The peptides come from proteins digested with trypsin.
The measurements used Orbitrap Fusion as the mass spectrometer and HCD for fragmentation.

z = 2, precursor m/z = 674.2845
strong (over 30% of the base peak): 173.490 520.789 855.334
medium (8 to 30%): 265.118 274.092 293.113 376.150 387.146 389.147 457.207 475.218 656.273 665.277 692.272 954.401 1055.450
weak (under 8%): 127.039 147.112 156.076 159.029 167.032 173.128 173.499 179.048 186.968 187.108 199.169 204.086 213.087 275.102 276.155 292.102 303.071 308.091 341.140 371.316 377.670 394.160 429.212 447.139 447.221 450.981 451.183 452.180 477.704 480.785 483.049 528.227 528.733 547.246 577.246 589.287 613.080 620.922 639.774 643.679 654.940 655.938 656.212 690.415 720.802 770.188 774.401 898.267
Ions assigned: 147.112 = y1 +K | 276.155 = y2 +E | 577.246 = y5 +DGE | 692.272 = y6 +D | 855.334 = y7 +Y | 954.401 = y8 +V | 477.704 = y8^2+ | 1055.450 = y9 +T | 528.227 = y9^2+ | 293.113 = b2 +EY | 394.160 = b3 +T | 275.102 = b2-H2O | 376.150 = b3-H2O | 475.218 = b4-H2O | 265.118 = a2 | 665.277 = p-H2O^2+ | 528.733 = y9^2+ 13C
Top candidate: EYTVYDDGEEK
Conf.: very high, 99%
Monoisotopic mass: 1346.5514 Da | Intensity explained: 36% | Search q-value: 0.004 | Species: Homo sapiens | Specificity: one end was not made by the enzyme